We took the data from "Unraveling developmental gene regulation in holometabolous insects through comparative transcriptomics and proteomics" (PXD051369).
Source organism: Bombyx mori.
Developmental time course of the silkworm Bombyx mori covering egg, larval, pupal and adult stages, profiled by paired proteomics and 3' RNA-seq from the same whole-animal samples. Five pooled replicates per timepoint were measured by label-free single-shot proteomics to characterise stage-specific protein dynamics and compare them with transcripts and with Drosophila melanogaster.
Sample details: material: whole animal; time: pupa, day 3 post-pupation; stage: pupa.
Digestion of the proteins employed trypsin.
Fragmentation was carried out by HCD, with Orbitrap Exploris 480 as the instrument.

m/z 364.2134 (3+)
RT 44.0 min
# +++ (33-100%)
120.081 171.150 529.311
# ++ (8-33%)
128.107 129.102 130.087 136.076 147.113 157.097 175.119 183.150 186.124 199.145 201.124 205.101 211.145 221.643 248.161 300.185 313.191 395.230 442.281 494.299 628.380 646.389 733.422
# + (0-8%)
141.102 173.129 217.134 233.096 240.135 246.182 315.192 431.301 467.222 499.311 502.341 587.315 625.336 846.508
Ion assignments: {"imm F": 120.081, "y1-H2O": 129.102, "y1-NH3": 130.087, "y1": 147.113, "a2": 217.134, "y2": 246.182, "y9³⁺": 315.192, "y3": 431.301, "y4": 502.341, "y6-H2O": 628.380, "y6": 646.389, "y7": 733.422, "y8": 846.508}
Assignment: FPLSGSAK(cam)VK
Estimated probability: 0.90
Alternative assignments: none
PTMs: carbamidomethylation on K8
Elemental formula: C50H83N13O14
Calculated mass: 1089.6182 Da
Precursor error: +0.1 ppm
Share of listed intensity explained: 40%
Bonds covered: 8 of 9
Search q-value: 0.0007
Precursor neutral mass: 1089.618 Da